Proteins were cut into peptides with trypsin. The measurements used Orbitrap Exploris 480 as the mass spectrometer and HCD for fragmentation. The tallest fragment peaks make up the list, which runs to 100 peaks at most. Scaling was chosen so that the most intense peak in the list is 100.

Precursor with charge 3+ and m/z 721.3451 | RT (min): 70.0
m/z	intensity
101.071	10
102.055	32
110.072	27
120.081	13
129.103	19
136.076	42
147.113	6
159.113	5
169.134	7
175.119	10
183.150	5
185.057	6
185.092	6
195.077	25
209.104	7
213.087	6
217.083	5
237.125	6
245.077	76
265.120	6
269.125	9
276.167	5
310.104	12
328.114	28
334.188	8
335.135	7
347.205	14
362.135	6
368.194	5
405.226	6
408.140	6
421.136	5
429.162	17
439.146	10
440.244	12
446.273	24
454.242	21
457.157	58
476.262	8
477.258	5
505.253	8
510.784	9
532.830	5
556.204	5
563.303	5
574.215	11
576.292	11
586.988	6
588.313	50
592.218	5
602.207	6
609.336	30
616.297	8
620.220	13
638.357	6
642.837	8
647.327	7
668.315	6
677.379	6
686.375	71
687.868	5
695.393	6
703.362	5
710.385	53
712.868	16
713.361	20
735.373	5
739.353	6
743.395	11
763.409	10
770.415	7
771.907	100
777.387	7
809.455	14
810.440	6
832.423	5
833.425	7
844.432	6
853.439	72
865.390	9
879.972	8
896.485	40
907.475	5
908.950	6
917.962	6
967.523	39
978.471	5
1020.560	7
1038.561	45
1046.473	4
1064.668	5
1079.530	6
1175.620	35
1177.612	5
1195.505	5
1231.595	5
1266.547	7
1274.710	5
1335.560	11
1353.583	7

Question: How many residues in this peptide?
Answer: 20 residues in total.

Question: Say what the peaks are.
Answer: 175.119 [y_1] | 276.167 [y_2] | 347.205 [y_3] | 446.273 [y_4] | 609.336 [y_5] | 710.385 [y_6] | 809.455 [y_7] | 405.226 [y_7++] | 896.485 [y_8] | 967.523 [y_9] | 1038.561 [y_10] | 1175.620 [y_11] | 588.313 [y_11++] | 686.375 [y_13++] | 743.395 [y_14++] | 771.907 [y_15++] | 853.439 [y_16++] | 917.962 [y_17++] | 213.087 [b_2] | 328.114 [b_3] | 457.157 [b_4] | 620.220 [b_5] | 1195.505 [b_11] | 1266.547 [b_12] | 1353.583 [b_13] | 510.784 [y_10-H2O++] | 844.432 [y_16-H2O++] | 908.950 [y_17-H2O++] | 195.077 [b_2-H2O] | 310.104 [b_3-H2O] | 439.146 [b_4-H2O] | 602.207 [b_5-H2O] | 1335.560 [b_13-H2O] | 185.092 [a_2] | 429.162 [a_4] | 209.104 [internal HA] | 217.083 [internal TD] | 237.125 [internal TY-CO] | 245.077 [internal DE] | 265.120 [internal TY] | 269.125 [internal GNP] | 334.188 [internal PVH] | 335.135 [internal YGN] | 368.194 [internal GNPV] | 408.140 [internal DEY] | 476.262 [internal PVHAA] | 101.071 [imm Q] | 102.055 [imm E] | 110.072 [imm H] | 136.076 [imm Y]

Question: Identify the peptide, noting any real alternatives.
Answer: [Gln->pyro-Glu]-QTDEYGNPVHAASVTYVATR
Confidence in the match: 99%
Next best: none found

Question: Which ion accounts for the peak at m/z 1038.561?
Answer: m/z 1038.561 corresponds to y_10, i.e. the last 10 residues (AASVTYVATR), charge 1+.

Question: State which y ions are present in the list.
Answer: y1, y2, y3, y4, y5, y6, y7, y8, y9, y10, y11, y13, y14, y15, y16 and y17.

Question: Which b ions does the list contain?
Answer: b2, b3, b4, b5, b11, b12 and b13.